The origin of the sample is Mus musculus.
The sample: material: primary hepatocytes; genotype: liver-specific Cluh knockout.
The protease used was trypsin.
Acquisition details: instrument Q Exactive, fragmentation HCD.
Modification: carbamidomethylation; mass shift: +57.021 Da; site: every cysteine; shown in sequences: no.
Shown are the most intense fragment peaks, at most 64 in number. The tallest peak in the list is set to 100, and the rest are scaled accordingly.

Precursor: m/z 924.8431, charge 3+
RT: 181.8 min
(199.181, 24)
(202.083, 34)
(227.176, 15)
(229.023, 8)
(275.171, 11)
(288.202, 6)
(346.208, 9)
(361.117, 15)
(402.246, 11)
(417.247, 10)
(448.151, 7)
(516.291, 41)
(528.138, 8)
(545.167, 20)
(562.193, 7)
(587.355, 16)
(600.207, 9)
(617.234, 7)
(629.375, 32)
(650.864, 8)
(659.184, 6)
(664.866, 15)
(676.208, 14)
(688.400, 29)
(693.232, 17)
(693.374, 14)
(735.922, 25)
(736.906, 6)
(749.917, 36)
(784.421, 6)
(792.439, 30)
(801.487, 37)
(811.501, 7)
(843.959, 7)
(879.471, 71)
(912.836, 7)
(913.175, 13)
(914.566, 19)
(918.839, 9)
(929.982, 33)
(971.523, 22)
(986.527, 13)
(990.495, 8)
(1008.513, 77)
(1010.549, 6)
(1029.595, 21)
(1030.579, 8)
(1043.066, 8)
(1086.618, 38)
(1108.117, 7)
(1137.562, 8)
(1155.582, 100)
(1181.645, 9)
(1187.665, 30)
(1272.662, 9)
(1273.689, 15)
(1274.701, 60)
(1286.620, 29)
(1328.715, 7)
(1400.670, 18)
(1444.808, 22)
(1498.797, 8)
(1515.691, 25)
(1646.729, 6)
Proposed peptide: ILESDRKEPLFGISTGN[Deamidated]IITGLAAGAK
Conf.: 99%
Cleavages seen: 17 of 26 | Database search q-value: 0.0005 | From protein: Carbamoyl-phosphate synthase [ammonia], mitochondrial (Cps1, Q8C196) | Protein positions: 281-307 | Organism: Mus musculus | Observed mass: 2771.507 Da | Residues whose order the peaks leave open: E3-D5, R6-E8, P9-L10, G21-L22, G25-K27
Fragment matches: 199.181 [a2] | 227.176 [b2] | 275.171 [y3] | 346.208 [y4] | 417.247 [y5] | 587.355 [y7] | 664.866 [b11(2+)] | 688.400 [y8] | 693.374 [b12(2+)] | 749.917 [b13(2+)] | 784.421 [b14-H2O(2+)] | 801.487 [y9] | 843.959 [b15(2+)] | 914.566 [y10] | 918.839 [precursor-H2O(3+)] | 929.982 [b17(2+)] | 971.523 [b8] | 986.527 [b18(2+)] | 1029.595 [y11] | 1043.066 [b19(2+)] | 1086.618 [y12] | 1108.117 [y22(2+)] | 1181.645 [b10] | 1187.665 [y13] | 1273.689 [y25(2+)] | 1274.701 [y14] | 1328.715 [b11] | 1444.808 [y16]